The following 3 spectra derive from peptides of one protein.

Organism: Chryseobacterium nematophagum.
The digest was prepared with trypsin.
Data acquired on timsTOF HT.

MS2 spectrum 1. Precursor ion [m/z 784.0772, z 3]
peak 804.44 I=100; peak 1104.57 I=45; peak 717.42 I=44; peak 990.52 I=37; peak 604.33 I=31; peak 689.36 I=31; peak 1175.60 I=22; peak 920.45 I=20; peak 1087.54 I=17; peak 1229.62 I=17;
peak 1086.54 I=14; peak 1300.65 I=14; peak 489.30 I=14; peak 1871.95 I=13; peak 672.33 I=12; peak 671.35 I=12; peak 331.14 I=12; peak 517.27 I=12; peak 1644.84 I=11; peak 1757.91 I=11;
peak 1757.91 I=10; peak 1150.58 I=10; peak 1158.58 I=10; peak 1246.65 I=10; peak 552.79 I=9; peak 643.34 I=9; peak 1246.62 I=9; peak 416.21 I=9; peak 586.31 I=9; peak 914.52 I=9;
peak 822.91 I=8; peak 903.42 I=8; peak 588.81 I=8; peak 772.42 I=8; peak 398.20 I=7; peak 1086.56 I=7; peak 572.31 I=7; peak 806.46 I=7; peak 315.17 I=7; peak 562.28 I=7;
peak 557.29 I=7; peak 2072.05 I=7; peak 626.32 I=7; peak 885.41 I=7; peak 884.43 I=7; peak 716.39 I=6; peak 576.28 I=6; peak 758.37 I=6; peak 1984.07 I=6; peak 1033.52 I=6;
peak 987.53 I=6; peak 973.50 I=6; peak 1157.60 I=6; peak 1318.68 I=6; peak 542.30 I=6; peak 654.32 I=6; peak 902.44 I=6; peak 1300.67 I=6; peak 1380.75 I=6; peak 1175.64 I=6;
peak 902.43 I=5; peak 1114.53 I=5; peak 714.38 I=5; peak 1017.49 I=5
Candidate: FNSINISSGIAAANWSIDTGALK [0.99]
Annotation:
ion	m/z
y8	804.44
b11	1104.57
y7	717.42
y9	990.52
y6	604.33
b6	689.36
b12	1175.60
b9	920.45
b11-17	1087.54
b13-17	1229.62
y13-17	1300.65
y5	489.30
y19-17	1871.95
b6-17	672.33
b6-18	671.35
b3-18	331.14
y17-17	1644.84
y18-17	1757.91
b12-17	1158.58
b13	1246.65
y10(2+)	552.79
y17-17(2+)	822.91
b9-17	903.42
b11-18	1086.56
internal-NSI	315.17
y21-17	2072.05
b5	576.28
y20-18	1984.07
b10	1033.52
y9-17	973.50
b12-18	1157.60
b9-18	902.44

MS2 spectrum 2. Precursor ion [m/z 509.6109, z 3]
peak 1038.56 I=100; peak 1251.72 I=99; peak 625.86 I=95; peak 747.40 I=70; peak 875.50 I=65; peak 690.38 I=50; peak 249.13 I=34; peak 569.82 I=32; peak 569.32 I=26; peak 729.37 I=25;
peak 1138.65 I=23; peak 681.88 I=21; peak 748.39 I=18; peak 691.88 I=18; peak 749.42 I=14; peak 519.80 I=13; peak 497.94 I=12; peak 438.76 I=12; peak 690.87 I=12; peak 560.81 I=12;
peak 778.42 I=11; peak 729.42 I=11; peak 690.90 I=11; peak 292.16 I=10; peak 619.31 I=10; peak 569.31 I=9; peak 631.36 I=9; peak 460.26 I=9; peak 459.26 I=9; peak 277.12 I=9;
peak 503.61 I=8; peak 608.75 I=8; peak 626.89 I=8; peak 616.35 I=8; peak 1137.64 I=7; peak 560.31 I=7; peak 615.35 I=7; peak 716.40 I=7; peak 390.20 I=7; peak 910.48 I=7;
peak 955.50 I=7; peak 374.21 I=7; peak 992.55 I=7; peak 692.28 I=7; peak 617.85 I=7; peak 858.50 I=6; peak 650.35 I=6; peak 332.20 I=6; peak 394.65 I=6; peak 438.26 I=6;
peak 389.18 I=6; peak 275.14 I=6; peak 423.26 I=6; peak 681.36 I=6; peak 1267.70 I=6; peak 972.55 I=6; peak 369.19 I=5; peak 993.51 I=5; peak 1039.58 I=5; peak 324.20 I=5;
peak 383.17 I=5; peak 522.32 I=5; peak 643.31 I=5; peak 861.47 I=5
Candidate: FEIVYKPELFNK [0.99]
Annotation:
ion	m/z
y8	1038.56
y10(2+)	625.86
y6	747.40
y7	875.50
y11(2+)	690.38
a2	249.13
y9(2+) isotope	569.82
y9(2+)	569.32
y11-17(2+)	681.88
b11(2+)	690.87
y9-17(2+)	560.81
parent-18(3+)	503.61
y9	1137.64
b9(2+)	560.31
b3	390.20
y6(2+)	374.21
y5	650.35
y7(2+)	438.26

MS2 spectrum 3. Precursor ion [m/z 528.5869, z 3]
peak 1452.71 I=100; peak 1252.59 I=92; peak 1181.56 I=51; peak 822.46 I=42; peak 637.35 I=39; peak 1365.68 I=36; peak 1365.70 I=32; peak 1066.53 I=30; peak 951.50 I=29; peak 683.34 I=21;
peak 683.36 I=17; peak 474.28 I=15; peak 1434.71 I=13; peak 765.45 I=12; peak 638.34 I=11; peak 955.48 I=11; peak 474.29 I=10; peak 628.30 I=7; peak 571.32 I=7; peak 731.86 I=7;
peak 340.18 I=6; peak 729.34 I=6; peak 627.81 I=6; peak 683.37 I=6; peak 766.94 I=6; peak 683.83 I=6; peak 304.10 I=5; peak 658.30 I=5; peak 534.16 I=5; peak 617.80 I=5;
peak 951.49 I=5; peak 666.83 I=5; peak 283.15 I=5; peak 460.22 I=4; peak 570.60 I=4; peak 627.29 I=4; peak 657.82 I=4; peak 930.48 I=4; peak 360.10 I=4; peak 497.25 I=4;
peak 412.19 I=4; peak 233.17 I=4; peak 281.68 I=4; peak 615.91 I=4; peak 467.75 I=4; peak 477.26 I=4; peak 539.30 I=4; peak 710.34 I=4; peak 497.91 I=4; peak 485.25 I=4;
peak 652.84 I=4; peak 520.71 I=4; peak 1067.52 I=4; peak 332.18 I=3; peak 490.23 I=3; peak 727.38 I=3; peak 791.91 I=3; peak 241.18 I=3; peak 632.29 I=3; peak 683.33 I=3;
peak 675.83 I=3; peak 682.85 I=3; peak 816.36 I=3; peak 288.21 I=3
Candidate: MSLADDEGKYWLR [0.99]
Annotation:
ion	m/z
y12	1452.71
y10	1252.59
y9	1181.56
y6	822.46
y4	637.35
y11	1365.68
y8	1066.53
y7	951.50
y11(2+)	683.34
y3	474.28
y12-18	1434.71
y5	765.45
y10-18(2+)	617.80
y2	288.21

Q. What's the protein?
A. T9SS C-terminal target domain-containing protein (D1632_04965, A0A3M7LFJ5).

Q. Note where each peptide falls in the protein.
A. FNSINISSGIAAANWSIDTGALK (45-67), MSLADDEGKYWLR (582-594), FEIVYKPELFNK (716-727).

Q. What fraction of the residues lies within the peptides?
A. 48 of 806 residues, which is 6%.